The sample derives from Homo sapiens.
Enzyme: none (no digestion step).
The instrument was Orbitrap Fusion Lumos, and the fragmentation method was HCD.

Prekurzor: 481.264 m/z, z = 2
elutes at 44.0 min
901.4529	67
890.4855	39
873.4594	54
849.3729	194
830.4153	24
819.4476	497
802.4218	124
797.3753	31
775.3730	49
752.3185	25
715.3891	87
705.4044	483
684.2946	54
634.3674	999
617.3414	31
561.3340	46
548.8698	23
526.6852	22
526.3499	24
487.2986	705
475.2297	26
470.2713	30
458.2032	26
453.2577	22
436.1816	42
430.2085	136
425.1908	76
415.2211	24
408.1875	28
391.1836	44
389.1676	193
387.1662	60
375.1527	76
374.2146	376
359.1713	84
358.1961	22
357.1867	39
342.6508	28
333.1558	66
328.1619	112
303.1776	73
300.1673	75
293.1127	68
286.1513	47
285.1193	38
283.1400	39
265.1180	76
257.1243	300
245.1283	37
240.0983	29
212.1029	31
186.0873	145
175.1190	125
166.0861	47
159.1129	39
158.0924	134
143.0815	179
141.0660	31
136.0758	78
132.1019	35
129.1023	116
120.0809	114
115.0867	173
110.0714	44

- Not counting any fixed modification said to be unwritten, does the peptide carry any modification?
  None to report.

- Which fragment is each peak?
    175.1190 y1 +R
  303.1776 y2 +Q
  374.2146 y3 +A
  487.2986 y4 +L
  634.3674 y5 +F
  705.4044 y6 +A
  819.4476 y7 +N
  890.4855 y8 +A
  143.0815 b2 +AA
  257.1243 b3 +N
  328.1619 b4 +A
  475.2297 b5 +F
  158.0924 y1-NH3
  286.1513 y2-NH3
  357.1867 y3-NH3
  470.2713 y4-NH3
  617.3414 y5-NH3
  802.4218 y7-NH3
  873.4594 y8-NH3
  240.0983 b3-NH3
  458.2032 b5-NH3
  115.0867 a2
  300.1673 a4
  186.0873 AN internal
  333.1558 NAF internal
  120.0809 F immonium

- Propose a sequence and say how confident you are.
  - AANAFLAQR | very strong, 99%

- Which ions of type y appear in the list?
  y1, y2, y3, y4, y5, y6, y7 and y8.

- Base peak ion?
  m/z: 634.3674 | Ion: y5 | Description: the last 5 residues (FLAQR), charge 1+